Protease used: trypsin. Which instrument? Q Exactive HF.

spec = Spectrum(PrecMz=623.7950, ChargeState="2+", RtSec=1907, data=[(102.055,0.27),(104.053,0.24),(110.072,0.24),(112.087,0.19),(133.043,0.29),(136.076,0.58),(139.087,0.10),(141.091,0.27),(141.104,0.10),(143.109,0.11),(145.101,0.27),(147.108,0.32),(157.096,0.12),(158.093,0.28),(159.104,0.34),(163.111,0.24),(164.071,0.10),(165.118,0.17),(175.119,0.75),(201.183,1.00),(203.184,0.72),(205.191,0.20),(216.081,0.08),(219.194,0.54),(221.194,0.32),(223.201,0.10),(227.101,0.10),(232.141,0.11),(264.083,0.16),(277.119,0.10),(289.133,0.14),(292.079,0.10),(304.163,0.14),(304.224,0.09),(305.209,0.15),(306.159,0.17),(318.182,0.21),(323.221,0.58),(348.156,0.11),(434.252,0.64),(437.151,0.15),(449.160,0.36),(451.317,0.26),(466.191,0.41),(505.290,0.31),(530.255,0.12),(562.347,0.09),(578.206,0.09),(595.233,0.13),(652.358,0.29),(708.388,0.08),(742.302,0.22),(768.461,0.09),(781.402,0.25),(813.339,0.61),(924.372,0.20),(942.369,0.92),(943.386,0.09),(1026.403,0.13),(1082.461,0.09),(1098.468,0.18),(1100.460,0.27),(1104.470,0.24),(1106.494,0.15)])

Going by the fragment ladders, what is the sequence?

The precursor at m/z 623.7950, charge 2+, has a neutral mass of 1245.575 Da.

y series | from C-terminus | start H2O + H+ (19.018):
y1 175.119: +156.101 = R
y2 306.159: +131.040 = M
y3 466.191: +160.032 = C(+57.02)
y4 595.233: +129.042 = E
y5 742.302: +147.069 = F
y6 813.339: +71.037 = A
Beyond the last y ion, up to the whole peptide (MH+): 433.24 = E with the terminal +304.21

b series (read from the N-terminus; start 1.007, a proton):
b1 434.252: +433.245 = E with the terminal +304.21
b2 505.290: +71.038 = A
b3 652.358: +147.068 = F
b4 781.402: +129.044 = E
Interval from the last b ion to the full peptide (MH+ less H2O): 447.17 = an unread stretch

This spectrum was matched to [iTRAQ8plex]-EAFEC[Carbamidomethyl]MR, which has a computed mass of 1245.579 Da.

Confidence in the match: 99%
Identified fragments:
m/z 102.055: imm E
m/z 104.053: imm M
m/z 112.087: imm R-NH3
m/z 133.043: imm C(cam)
m/z 158.093: y1-NH3
m/z 175.119: y1
m/z 289.133: y2-NH3
m/z 306.159: y2
m/z 348.156: internal AFE
m/z 434.252: b1
m/z 437.151: internal FEC[Carbamidomethyl]
m/z 449.160: y3-NH3
m/z 466.191: y3
m/z 505.290: b2
m/z 578.206: y4-NH3
m/z 595.233: y4
m/z 652.358: b3
m/z 742.302: y5
m/z 781.402: b4
m/z 813.339: y6